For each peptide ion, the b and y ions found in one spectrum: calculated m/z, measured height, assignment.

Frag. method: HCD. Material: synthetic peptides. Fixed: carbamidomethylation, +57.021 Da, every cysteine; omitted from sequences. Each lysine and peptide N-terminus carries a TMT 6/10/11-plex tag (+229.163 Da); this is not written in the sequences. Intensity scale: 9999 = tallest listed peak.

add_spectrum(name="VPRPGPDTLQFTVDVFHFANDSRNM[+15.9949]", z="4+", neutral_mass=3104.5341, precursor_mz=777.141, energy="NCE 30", peak_list=[
    (329.2386,714,"b1"),
    (474.7769,2856,"b7^2+"),
    (523.2293,2856,"y4"),
    (554.2355,3571,"y9^2+"),
    (627.7697,714,"y10^2+"),
    (645.8720,1428,"b10^2+"),
    (677.3038,1428,"y11^2+"),
    (712.7195,4284,"b17^3+"),
    (719.4062,2142,"b11^2+"),
    (769.9301,1428,"b12^2+"),
    (785.4213,1428,"b19^3+"),
    (819.4643,714,"b13^2+"),
    (823.3363,3571,"y7"),
    (861.7780,4284,"b21^3+"),
    (876.9777,9999,"b14^2+"),
    (926.5120,5712,"b15^2+"),
    (970.4047,4284,"y8"),
    (1000.0461,5000,"b16^2+"),
    (1107.4636,2142,"y9")
])

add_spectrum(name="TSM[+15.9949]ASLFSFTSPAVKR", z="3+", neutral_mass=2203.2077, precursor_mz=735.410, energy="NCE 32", peak_list=[
    (175.1190,9999,"y1"),
    (400.2712,9999,"y5^2+"),
    (684.8955,5000,"y10^2+"),
    (723.3544,5000,"b5"),
    (799.5352,9999,"y5"),
    (836.4385,9999,"b6"),
    (886.5671,5000,"y6"),
    (987.6149,5000,"y7"),
    (1015.5553,5000,"b15^2+")
])

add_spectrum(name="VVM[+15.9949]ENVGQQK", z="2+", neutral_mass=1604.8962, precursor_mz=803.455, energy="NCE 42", peak_list=[
    (329.2386,9999,"b1"),
    (376.2757,4299,"y1"),
    (428.3070,5000,"b2"),
    (504.3343,2800,"y2"),
    (575.3424,400,"b3"),
    (632.3929,1100,"y3"),
    (689.4144,4399,"y4"),
    (704.3850,200,"b4"),
    (788.4828,1400,"y5"),
    (818.4280,500,"b5"),
    (902.5257,1400,"y6"),
    (917.4964,300,"b6"),
    (1031.5682,900,"y7")
])

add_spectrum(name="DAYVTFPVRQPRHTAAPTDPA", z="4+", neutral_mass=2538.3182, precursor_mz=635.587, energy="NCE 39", peak_list=[
    (187.1077,9999,"y2"),
    (302.1347,400,"y3"),
    (345.1971,800,"b1"),
    (416.2343,600,"b2"),
    (553.9771,100,"b12^3+"),
    (579.2976,1100,"b3"),
    (633.3460,200,"b14^3+"),
    (639.8558,200,"b9^2+"),
    (657.0250,500,"b15^3+"),
    (678.3660,700,"b4"),
    (680.7040,600,"b16^3+"),
    (703.8851,100,"b10^2+"),
    (746.7375,300,"b18^3+"),
    (752.4115,300,"b11^2+"),
    (779.4137,900,"b5"),
    (785.0799,1700,"b19^3+"),
    (830.4620,100,"b12^2+"),
    (926.4821,300,"b6"),
    (1062.5529,100,"y19^2+")
])

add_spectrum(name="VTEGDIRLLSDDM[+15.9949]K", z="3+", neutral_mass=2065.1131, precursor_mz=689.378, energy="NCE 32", peak_list=[
    (329.2386,400,"b1"),
    (376.2757,100,"y1"),
    (500.7849,200,"b7^2+"),
    (523.3112,300,"y2"),
    (559.3289,200,"b3"),
    (638.3381,200,"y3"),
    (668.3788,9999,"y9^2+"),
    (714.8984,700,"b11^2+"),
    (731.3773,3701,"b5"),
    (772.4119,800,"b12^2+"),
    (840.3970,100,"y5"),
    (869.4482,100,"y13^2+")
])

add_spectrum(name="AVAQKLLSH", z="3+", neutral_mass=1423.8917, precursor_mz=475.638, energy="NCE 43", peak_list=[
    (156.0768,9999,"y1"),
    (243.1088,2199,"y2"),
    (301.2073,1999,"b1"),
    (356.1928,100,"y3"),
    (400.2757,3100,"b2"),
    (471.3128,2900,"b3"),
    (478.8183,9999,"b5^2+"),
    (535.3604,3000,"b6^2+"),
    (591.9023,600,"b7^2+"),
    (599.3714,1999,"b4")
])

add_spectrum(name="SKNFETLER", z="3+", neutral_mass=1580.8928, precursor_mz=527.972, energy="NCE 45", peak_list=[
    (175.1190,9999,"y1"),
    (304.1616,700,"y2"),
    (317.2022,800,"b1"),
    (337.7337,600,"b2^2+"),
    (394.7552,2400,"b3^2+"),
    (417.2456,600,"y3"),
    (468.2894,1899,"b4^2+"),
    (518.2933,2400,"y4"),
    (532.8107,4899,"b5^2+"),
    (583.3345,1999,"b6^2+"),
    (639.8765,100,"b7^2+"),
    (647.3359,800,"y5"),
    (704.3978,700,"b8^2+"),
    (788.5031,100,"b3"),
    (794.4043,700,"y6"),
    (908.4472,1100,"y7"),
    (1064.6140,200,"b5")
])